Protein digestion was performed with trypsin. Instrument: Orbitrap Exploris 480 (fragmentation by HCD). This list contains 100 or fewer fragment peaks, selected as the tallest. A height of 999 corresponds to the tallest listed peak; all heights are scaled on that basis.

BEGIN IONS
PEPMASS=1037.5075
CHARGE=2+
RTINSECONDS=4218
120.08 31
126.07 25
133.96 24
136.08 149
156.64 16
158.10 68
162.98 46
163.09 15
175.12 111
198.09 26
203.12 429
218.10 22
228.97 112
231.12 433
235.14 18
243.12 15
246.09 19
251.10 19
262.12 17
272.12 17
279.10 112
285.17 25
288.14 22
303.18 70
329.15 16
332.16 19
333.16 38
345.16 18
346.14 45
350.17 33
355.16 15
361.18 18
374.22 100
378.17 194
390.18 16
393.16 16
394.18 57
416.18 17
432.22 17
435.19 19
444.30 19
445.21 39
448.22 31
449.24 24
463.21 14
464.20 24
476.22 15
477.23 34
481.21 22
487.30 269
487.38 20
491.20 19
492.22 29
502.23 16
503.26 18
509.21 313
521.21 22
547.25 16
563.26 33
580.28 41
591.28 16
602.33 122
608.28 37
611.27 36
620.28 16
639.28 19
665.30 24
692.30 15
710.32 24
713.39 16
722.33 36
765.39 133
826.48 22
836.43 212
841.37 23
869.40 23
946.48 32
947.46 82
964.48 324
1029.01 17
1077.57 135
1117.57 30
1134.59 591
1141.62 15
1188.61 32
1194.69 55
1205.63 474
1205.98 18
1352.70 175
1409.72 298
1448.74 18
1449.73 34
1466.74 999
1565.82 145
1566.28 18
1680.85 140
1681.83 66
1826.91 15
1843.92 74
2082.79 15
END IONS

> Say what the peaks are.
175.12 → y1 +R
303.18 → y2 +Q
374.22 → y3 +A
487.30 → y4 +L
602.33 → y5 +D
765.39 → y6 +Y
836.43 → y7 +A
964.48 → y8 +Q
1077.57 → y9 +I
1134.59 → y10 +G
1205.63 → y11 +A
1352.70 → y12 +F
1409.72 → y13 +G
1466.74 → y14 +G
1565.82 → y15 +V
1680.85 → y16 +D
1843.92 → y17 +Y
231.12 → b2 +MV
394.18 → b3 +Y
509.21 → b4 +D
608.28 → b5 +V
665.30 → b6 +G
722.33 → b7 +G
869.40 → b8 +F
285.17 → y2-H2O
946.48 → y8-H2O
947.46 → y8-NH3
1117.57 → y10-NH3
1188.61 → y11-NH3
1448.74 → y14-H2O
1449.73 → y14-NH3
491.20 → b4-H2O
203.12 → a2
481.21 → a4
580.28 → a5
251.10 → int. YD-CO
262.12 → int. GGF
272.12 → int. DVG
279.10 → int. YD
329.15 → int. DVGG
333.16 → int. GGFA
361.18 → int. VGGF
378.17 → int. VYD
435.19 → int. YDVG
477.23 → int. VYDV
120.08 → immonium F
136.08 → immonium Y

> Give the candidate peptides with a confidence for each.
MVYDVGGFAGIQAYDLAQR
Est. probability: 0.99

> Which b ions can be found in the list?
b2, b3, b4, b5, b6, b7 and b8.